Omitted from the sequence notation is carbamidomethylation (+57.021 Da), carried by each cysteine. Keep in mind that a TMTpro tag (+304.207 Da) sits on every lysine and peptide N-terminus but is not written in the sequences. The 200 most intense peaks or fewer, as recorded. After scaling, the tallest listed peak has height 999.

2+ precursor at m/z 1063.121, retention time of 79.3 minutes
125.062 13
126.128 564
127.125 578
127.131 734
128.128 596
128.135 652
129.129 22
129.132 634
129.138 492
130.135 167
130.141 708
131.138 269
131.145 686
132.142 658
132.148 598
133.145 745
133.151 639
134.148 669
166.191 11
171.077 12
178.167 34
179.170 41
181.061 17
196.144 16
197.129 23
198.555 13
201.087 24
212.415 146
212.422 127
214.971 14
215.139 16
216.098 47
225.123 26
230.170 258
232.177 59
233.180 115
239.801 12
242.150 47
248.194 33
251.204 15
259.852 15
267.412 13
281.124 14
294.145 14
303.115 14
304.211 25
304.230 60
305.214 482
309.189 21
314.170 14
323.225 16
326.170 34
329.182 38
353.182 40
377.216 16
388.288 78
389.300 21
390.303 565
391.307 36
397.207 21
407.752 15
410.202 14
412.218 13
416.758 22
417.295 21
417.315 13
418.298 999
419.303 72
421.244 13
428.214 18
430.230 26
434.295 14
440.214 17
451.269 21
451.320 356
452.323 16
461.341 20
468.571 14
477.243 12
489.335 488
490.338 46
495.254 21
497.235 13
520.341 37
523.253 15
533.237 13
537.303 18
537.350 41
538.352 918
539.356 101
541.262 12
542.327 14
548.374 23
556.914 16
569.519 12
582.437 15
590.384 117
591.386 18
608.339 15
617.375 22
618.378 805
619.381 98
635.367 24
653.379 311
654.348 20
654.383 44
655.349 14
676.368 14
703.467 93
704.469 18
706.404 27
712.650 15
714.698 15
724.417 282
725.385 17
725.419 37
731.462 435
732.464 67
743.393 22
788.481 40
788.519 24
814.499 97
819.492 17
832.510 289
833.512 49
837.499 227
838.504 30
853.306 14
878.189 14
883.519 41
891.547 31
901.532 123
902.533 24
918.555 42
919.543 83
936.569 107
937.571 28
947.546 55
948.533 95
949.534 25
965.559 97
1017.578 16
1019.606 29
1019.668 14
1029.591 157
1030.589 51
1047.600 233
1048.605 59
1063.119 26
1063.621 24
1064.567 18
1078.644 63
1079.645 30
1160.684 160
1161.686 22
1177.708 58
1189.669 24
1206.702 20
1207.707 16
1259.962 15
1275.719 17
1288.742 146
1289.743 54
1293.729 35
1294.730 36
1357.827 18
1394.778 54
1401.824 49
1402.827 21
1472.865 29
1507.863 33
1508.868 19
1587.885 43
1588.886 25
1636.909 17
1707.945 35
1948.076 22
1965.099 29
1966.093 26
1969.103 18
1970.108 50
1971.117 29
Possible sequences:
- IAELTSQLQLADSK, 99%
Modified residues: only the fixed ones | Explained intensity: 88% | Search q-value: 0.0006 | Source protein: Protein phosphatase 1 regulatory subunit 21 (Ppp1r21, F1LYZ8) | Position in protein: 675-688 | Taxon: Rattus norvegicus | Observed mass: 2124.227 Da
Fragment assignments: 418.298: b1 | 538.352: y2 | 618.378: b3 | 133.145: reporter | 127.131: reporter | 130.141: reporter | 131.145: reporter | 134.148: reporter | 132.142: reporter | 128.135: reporter | 133.151: reporter | 129.132: reporter | 132.148: reporter | 128.128: reporter | 127.125: reporter | 390.303: a1 | 126.128: reporter | 129.138: reporter | 489.335: b2 | 305.214: intact tag | 731.462: b4 | 451.320: y1 | 653.379: y3 | 832.510: b5 | 724.417: y4 | 131.138: reporter | 1047.600: b7 | 837.499: y5 | 130.135: reporter | 1160.684: b8 | 1029.591: b7-18 | 1288.742: b9 | 901.532: b6-18 | 590.384: a3 | 539.356: y2 13C | 619.381: b3 13C | 814.499: b5-18 | 965.559: y6 | 948.533: y6-17 | 703.467: a4 | 919.543: b6 | 419.303: b1 13C | 732.464: b4 13C | 1078.644: y7 | 1048.605: b7 13C | 947.546: y6-18 | 1289.743: b9 13C | 1394.778: y10 | 1030.589: b7-18 13C | 1401.824: b10 | 833.512: b5 13C | 242.150: internal-QL | 216.098: internal-SQ | 490.338: b2 13C | 654.383: y3 13C | 1587.885: b12 | 329.182: internal-SQL | 725.419: y4 13C | 520.341: y2-18 | 1294.730: y9 13C | 391.307: a1 13C | 1707.945: y13 | 1293.729: y9 | 1507.863: y11 | 891.547: a6 | 1079.645: y7 13C | 838.504: y5 13C | 1019.606: a7 | 1472.865: b11 | 706.404: y4-18 | 1063.119: p^2+ | 430.230: internal-LTSQ | 949.534: y6-17 13C | 1588.886: b12 13C | 201.087: internal-AE | 1063.621: p^2+ 13C | 1189.669: y8-17 | 635.367: y3-18 | 902.533: b6-18 13C | 197.129: internal-LT-18 | 1161.686: b8 13C | 129.129: reporter | 1402.827: b10 13C | 1206.702: y8 | 461.341: a2 | 1508.868: y11 13C | 428.214: internal-QLAD | 591.386: a3 13C | 704.469: a4 13C | 1636.909: y12 | 819.492: y5-18 | 1275.719: y9-18 | 1207.707: y8 13C | 215.139: internal-LT | 452.323: y1 13C | 314.170: internal-AEL | 434.295: y1-17

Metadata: The sample originates from Rattus norvegicus. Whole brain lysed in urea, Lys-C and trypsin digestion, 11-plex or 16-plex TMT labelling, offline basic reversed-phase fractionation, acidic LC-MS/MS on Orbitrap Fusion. Sample details: material: whole brain. Cleaved with trypsin. The instrument was Orbitrap Fusion, and the fragmentation method was HCD.